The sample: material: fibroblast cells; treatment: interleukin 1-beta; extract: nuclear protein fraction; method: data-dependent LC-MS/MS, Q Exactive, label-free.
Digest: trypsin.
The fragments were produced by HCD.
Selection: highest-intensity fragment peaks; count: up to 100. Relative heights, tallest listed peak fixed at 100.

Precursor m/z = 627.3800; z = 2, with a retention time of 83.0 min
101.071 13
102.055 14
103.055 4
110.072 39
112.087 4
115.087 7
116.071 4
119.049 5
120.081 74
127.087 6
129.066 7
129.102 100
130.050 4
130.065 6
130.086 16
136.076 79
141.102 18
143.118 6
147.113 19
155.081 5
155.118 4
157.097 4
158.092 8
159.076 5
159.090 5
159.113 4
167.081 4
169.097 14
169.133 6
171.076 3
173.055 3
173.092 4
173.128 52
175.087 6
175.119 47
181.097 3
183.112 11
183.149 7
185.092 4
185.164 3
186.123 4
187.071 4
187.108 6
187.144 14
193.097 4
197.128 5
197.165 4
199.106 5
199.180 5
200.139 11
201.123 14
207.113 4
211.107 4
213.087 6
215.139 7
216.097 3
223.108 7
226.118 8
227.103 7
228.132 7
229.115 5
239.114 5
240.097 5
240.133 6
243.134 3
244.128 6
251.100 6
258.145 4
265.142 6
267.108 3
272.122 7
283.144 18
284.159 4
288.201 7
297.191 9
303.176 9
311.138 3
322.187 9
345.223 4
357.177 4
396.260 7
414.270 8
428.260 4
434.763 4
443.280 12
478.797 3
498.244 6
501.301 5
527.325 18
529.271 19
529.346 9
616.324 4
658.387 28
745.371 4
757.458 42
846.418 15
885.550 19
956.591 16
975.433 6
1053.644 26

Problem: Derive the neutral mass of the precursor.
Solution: With 1.00728 as the proton mass, (m/z − 1.00728) × 2 = 1252.745 Da.

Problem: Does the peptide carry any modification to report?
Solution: Negative.

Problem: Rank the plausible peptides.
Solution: SLPAKVEQILR
Match confidence: almost certain, 99%

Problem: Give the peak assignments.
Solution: 101.071 imm(Q); 102.055 imm(E); 112.087 imm(R-NH3); 158.092 y1-NH3; 173.128 a2; 175.119 y1; 183.112 b2-H2O; 201.123 b2; 288.201 y2; 297.191 PAK internal; 357.177 VEQ internal; 396.260 PAKV internal; 434.763 y7-NH3 2+; 443.280 y7 2+; 478.797 y8 2+; 527.325 y9 2+; 529.346 y4; 658.387 y5; 757.458 y6; 885.550 y7; 956.591 y8; 1053.644 y9

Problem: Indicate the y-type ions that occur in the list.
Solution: y1, y2, y4, y5, y6, y7, y8 and y9.

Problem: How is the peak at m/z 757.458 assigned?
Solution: The peak at m/z 757.458 is y6: the last 6 residues (VEQILR), charge 1+.

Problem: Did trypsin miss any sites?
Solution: It contains 1, located after K5.

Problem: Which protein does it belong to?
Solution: Chromodomain-helicase-DNA-binding protein 1 (CHD1, O14646), residues 705 to 715 (not unique: other genes encoding it, 1).